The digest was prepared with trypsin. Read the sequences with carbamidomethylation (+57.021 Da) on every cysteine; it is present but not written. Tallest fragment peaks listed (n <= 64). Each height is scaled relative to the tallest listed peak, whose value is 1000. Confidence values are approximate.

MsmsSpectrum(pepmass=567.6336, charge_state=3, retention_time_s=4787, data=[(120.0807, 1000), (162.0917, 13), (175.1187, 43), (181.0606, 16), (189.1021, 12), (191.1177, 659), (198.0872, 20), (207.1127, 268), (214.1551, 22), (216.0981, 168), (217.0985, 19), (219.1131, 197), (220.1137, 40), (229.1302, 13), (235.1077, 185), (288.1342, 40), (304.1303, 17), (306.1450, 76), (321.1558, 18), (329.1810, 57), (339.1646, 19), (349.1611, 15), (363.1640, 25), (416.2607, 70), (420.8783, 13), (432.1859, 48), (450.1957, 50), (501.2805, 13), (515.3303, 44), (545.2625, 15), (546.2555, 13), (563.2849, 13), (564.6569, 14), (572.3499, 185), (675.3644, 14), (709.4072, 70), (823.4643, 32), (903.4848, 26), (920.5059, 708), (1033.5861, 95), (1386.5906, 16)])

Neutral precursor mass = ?
Subtract 1.00728 from the m/z and multiply the result by 3: 1699.879 Da.

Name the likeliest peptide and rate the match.
AFSFSQLPNHGVGLAR
Conf.: 99%

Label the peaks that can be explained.
120.0807  immonium F
175.1187  y1
191.1177  a2
198.0872  internal-SQ-H2O
207.1127  internal-FS-CO
216.0981  internal-SQ
217.0985  internal-FS-H2O
219.1131  b2
220.1137  b2 iso1
229.1302  y2-NH3
235.1077  internal-FS
288.1342  b3-H2O
306.1450  b3
329.1810  internal-SQL
349.1611  internal-PNH
363.1640  internal-FSQ
416.2607  y4
450.1957  internal-SFSQ
515.3303  y5
572.3499  y6
709.4072  y7
903.4848  y9-NH3
920.5059  y9
1033.5861  y10